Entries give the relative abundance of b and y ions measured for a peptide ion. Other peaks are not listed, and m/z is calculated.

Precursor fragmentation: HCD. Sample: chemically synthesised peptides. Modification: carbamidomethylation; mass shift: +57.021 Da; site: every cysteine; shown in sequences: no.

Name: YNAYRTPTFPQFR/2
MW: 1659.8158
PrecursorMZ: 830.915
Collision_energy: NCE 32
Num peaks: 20
175.119 47 y1
278.114 43 b2
322.187 11 y2
349.151 34 b3
547.299 32 y4
575.312 2 y9 2+
656.844 7 y10 2+
668.315 28 b5
670.325 2 b11 2+
692.362 10 y11 2+
694.367 11 y5
749.383 6 y12 2+
769.363 19 b6
795.415 3 y6
892.468 100 y7
967.463 11 b8
993.515 57 y8
1114.532 51 b9
1339.643 15 b11
1486.711 11 b12

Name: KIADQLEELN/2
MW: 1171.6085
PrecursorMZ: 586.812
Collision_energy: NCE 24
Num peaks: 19
133.061 100 y1
242.186 4 b2
246.145 35 y2
313.223 8 b3
335.200 1 b6 2+
375.187 9 y3
399.721 8 b7 2+
464.243 26 b8 2+
504.230 6 y4
520.785 11 b9 2+
556.309 7 b5
617.314 4 y5
669.393 20 b6
745.373 1 y6
798.436 29 b7
860.400 1 y7
927.478 93 b8
931.437 2 y8
1040.562 85 b9

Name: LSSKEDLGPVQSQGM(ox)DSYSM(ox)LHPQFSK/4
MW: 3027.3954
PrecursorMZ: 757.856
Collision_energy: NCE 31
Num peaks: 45
147.113 9 y1
201.123 17 b2
234.145 14 y2
372.195 2 y6 2+
381.213 17 y3
387.206 1 b7 2+
415.716 5 b8 2+
464.243 24 b9 2+
502.255 2 y8 2+
509.272 5 y4
513.777 10 b10 2+
545.293 6 b5
545.771 7 y9 2+
577.806 5 b11 2+
606.325 100 y5
621.322 6 b12 2+
625.606 3 y16 3+
627.303 7 y10 2+
660.320 14 b6
670.819 16 y11 2+
685.352 3 b13 2+
713.862 3 b14 2+
728.332 23 y12 2+
733.666 3 y19 3+
743.383 20 y6
752.674 5 y20 3+
773.404 18 b7
790.368 3 y21 3+
801.850 5 y13 2+
830.425 78 b8
856.468 7 y7
888.409 5 b17 2+
894.390 7 y15 2+
937.906 23 y16 2+
943.434 3 y25 3+
961.437 10 b26 3+
969.941 4 b18 2+
1001.935 6 y17 2+
1003.503 6 y8
1026.547 26 b10
1090.535 11 y9
1154.605 4 b11
1253.598 4 y10
1340.630 5 y11
1455.657 2 y12

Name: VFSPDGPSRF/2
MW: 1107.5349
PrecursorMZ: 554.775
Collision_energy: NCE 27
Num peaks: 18
166.086 1 y1
247.144 69 b2
322.187 1 y2
334.176 35 b3
339.664 1 y6 2+
388.190 93 y7 2+
409.219 1 y3
431.706 93 y8 2+
472.235 1 b9 2+
505.241 3 y9 2+
506.272 10 y4
563.294 48 y5
603.277 1 b6
678.321 20 y6
775.373 94 y7
862.405 100 y8
943.463 1 b9
1009.474 12 y9

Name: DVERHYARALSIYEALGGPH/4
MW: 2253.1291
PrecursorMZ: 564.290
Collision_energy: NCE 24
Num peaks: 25
156.077 15 y1
240.632 15 y5 2+
253.130 5 y2
276.150 6 y6 2+
310.151 11 y3
367.172 90 y4
422.203 6 y8 2+
433.558 4 b11 3+
461.917 2 y13 3+
471.253 5 b12 3+
480.257 39 y5
525.607 7 b13 3+
551.294 42 y6
568.622 48 b14 3+
592.301 20 b15 3+
649.834 20 b11 2+
680.336 21 y7
680.685 4 y18 3+
692.373 10 y13 2+
700.360 2 b19 3+
706.376 100 b12 2+
787.907 47 b13 2+
843.400 6 y8
852.429 60 b14 2+
887.947 64 b15 2+

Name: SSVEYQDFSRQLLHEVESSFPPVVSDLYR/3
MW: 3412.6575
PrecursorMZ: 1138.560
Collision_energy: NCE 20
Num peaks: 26
175.119 7 y1
523.287 21 y9 2+
653.325 5 y5
845.913 13 b14 2+
910.434 28 b15 2+
930.960 14 y16 2+
948.515 9 y8
959.968 24 b16 2+
987.502 5 y17 2+
1024.490 34 b17 2+
1045.568 100 y9
1068.006 16 b18 2+
1111.522 30 b19 2+
1185.056 86 b20 2+
1192.636 17 y10
1233.582 5 b21 2+
1279.668 7 y11
1331.643 4 b23 2+
1366.700 14 y12
1381.177 4 b24 2+
1424.693 5 b25 2+
1482.207 4 b26 2+
1495.743 9 y13
1553.759 5 b13
1594.811 6 y14
1723.854 4 y15

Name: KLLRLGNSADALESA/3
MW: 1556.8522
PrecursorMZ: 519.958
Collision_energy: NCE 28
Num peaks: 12
177.087 77 y2
242.186 2 b2
306.130 4 y3
477.298 3 b9 2+
511.371 2 b4
534.812 30 b10 2+
570.330 100 b11 2+
626.872 72 b12 2+
691.394 80 b13 2+
734.910 8 b14 2+
795.520 3 b7
1139.653 7 b11

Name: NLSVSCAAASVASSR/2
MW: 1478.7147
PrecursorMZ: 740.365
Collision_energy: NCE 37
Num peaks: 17
175.119 10 y1
228.134 47 b2
262.151 3 y2
315.166 11 b3
349.183 8 y3
420.220 12 y4
501.267 2 b5
519.289 7 y5
606.321 17 y6
677.358 25 y7
748.395 33 y8
819.432 35 y9
961.441 2 b10
979.463 30 y10
1066.495 100 y11
1165.563 28 y12
1252.595 48 y13

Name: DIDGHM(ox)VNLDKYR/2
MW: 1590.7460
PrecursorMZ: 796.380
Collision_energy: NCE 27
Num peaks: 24
175.119 16 y1
229.118 3 b2
338.182 13 y2
344.145 3 b3
466.277 56 y3
538.226 27 b5
581.304 12 y4
596.301 24 y9 2+
624.811 100 y10 2+
682.325 57 y11 2+
685.261 18 b6
694.388 7 y5
738.867 39 y12 2+
784.329 16 b7
808.431 35 y6
898.372 5 b8
907.500 31 y7
1011.456 5 b9
1054.535 29 y8
1126.483 22 b10
1191.594 3 y9
1248.615 4 y10
1254.578 4 b11
1363.642 4 y11

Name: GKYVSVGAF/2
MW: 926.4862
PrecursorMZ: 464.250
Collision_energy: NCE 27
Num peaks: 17
166.086 100 y1
186.124 8 b2
237.123 14 y2
294.145 9 y3
317.682 1 b6 2+
346.192 1 b7 2+
349.187 5 b3
381.711 1 b8 2+
393.213 2 y4
448.255 13 b4
480.245 5 y5
535.287 3 b5
579.314 1 y6
634.356 4 b6
691.377 7 b7
742.377 1 y7
762.414 13 b8

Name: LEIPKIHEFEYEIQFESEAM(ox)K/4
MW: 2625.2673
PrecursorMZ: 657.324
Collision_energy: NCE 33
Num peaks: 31
147.113 7 y1
243.134 100 b2
291.134 1 y5 2+
294.148 12 y2
356.218 19 b3
365.185 17 y3
416.258 1 b7 2+
429.189 3 y7 2+
480.779 3 b8 2+
493.218 2 y8 2+
494.228 8 y4
510.261 3 b12 3+
554.313 4 b9 2+
581.260 44 y5
590.642 3 b14 3+
618.835 30 b10 2+
694.450 2 b6
700.366 26 b11 2+
710.303 25 y6
764.888 59 b12 2+
795.387 2 y19 3+
821.430 10 b13 2+
831.509 2 b7
857.371 42 y7
885.459 5 b14 2+
960.551 3 b8
985.430 5 y8
1107.620 2 b9
1236.662 4 b10
1399.726 2 b11
1528.768 3 b12

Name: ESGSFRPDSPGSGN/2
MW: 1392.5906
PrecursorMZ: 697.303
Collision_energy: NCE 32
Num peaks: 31
133.061 72 y1
190.082 46 y2
217.082 10 b2
274.103 2 b3
277.114 21 y3
334.136 5 y4
361.135 3 b4
431.188 100 y5
482.212 3 b9 2+
517.239 1 y10 2+
518.221 14 y6
530.738 1 b10 2+
559.249 4 b11 2+
589.265 1 y12 2+
602.765 3 b12 2+
631.276 2 b13 2+
632.781 1 y13 2+
664.305 29 b6
730.300 12 y8
761.358 1 b7
876.385 47 b8
886.401 13 y9
963.417 49 b9
1033.470 9 y10
1060.469 1 b10
1117.491 17 b11
1120.502 5 y11
1177.523 15 y12
1204.523 18 b12
1261.544 14 b13
1264.555 2 y13

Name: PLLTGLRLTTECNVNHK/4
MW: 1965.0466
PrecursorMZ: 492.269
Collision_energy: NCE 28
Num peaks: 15
147.113 92 y1
211.144 89 b2
324.228 15 b3
386.182 27 y6 2+
398.215 35 y3
425.276 14 b4
483.311 20 b9 2+
497.283 42 y4
533.835 17 b10 2+
585.977 95 y15 3+
598.356 42 b11 2+
611.326 46 y5
623.672 23 y16 3+
771.396 83 y13 2+
821.920 100 y14 2+